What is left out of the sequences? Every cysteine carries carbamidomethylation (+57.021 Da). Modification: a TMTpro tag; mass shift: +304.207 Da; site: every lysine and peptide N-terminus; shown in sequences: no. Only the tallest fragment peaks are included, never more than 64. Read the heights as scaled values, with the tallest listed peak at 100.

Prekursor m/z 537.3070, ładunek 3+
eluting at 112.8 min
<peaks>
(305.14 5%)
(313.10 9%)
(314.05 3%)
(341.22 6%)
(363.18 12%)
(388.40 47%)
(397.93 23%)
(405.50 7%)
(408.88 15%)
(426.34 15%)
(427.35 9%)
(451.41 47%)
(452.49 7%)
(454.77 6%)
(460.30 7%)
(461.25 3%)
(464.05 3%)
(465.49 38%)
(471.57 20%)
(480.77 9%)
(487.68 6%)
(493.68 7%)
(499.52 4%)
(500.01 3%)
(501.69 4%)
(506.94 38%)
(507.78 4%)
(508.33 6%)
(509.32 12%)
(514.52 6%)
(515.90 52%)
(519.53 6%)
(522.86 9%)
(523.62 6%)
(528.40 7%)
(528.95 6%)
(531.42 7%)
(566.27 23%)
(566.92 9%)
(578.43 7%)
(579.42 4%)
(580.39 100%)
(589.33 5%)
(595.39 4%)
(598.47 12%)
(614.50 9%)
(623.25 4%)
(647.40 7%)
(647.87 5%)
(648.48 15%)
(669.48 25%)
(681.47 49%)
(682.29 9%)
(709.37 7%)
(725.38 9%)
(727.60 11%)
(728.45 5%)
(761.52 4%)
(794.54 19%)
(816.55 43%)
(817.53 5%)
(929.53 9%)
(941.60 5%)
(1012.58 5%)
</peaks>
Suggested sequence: GFCFIT[Dehydrated]FK (0.90)
Mods: dehydration on T6
Molecular formula: C66[13C]14H118N12[15N]4O16S
Error: +0.5 ppm
Matched intensity: 54%
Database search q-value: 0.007
Species: Mus musculus
Measured neutral mass: 1608.899 Da
Stretches of unproven order: G1-F2
Fragment matches: 580.39 [b7^2], 681.47 [y3], 451.41 [y1], 816.55 [b4], 465.49 [b5^2], 506.94 [b6^2], 669.48 [b3], 397.93 [y4^2], 471.57 [y5^2], 794.54 [y4], 408.88 [b4^2], 598.47 [y2], 509.32 [b2], 682.29 [y3 M+1], 929.53 [b5], 452.49 [y1 M+1], 817.53 [b4 M+1], 1012.58 [b6], 941.60 [y5]

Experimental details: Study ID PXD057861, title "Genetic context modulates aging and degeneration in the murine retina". Sample: Mus musculus. Proteolysis was carried out with trypsin. These are CID spectra acquired on Orbitrap Eclipse. The fragment scans are low resolution (about ±0.5 m/z).